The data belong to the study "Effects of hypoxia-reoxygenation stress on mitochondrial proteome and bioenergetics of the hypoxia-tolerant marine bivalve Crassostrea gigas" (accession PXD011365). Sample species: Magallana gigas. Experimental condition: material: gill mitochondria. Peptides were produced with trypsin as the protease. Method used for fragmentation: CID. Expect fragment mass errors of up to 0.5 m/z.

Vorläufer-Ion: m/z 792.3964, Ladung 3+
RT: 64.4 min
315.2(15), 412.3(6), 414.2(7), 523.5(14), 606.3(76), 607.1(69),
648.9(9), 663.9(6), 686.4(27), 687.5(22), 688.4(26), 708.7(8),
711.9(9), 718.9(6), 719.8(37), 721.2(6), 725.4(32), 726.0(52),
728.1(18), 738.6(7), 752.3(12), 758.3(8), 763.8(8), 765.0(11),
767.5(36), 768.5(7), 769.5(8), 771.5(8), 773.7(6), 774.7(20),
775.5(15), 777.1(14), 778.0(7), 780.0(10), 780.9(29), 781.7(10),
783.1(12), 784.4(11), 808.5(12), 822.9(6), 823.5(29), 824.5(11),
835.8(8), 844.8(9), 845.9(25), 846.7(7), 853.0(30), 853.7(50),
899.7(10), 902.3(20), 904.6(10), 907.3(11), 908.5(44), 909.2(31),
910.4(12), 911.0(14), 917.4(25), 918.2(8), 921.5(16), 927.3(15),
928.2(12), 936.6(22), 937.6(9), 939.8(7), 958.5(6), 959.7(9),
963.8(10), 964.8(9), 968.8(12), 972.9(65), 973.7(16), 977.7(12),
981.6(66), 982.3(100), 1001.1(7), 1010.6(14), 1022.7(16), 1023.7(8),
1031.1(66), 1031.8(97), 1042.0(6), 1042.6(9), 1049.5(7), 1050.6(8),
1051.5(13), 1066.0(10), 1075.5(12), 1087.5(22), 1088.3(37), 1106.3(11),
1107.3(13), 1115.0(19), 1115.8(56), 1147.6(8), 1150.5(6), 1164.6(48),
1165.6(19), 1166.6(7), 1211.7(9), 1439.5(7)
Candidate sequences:
#1 SNLVEQHIQDFQLHYTFQK	99%
Mods: none
Precursor mass error: -1.4 ppm
Bond coverage: 15 of 18
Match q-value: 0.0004
Peak annotations: b3 (315.2), y6++ (412.3), b4 (414.2), y4 or y12+++ (523.5), y9++ (606.3), y10++ (663.9), y5 (686.4), y11-H2O++ (718.9), y17+++ (725.4), y11++ (728.1), b13++ (777.1), y12++ (784.4), b7 (808.5), y6 (823.5), y6 M+1 (824.5), b14++ (845.9), y13++ (853.0), y14++ (917.4), b8 (921.5), b15++ (927.3), y7 (936.6), y7 M+1 (937.6), b16++ (977.7), y15++ (981.6), y16++ (1031.1), b17-H2O++ (1042.0), b9 (1049.5), y17++ (1087.5), b18-H2O++ (1106.3), b18++ (1115.0), b10-NH3 (1147.6), b10 (1164.6), b10 M+1 (1165.6), y9 (1211.7)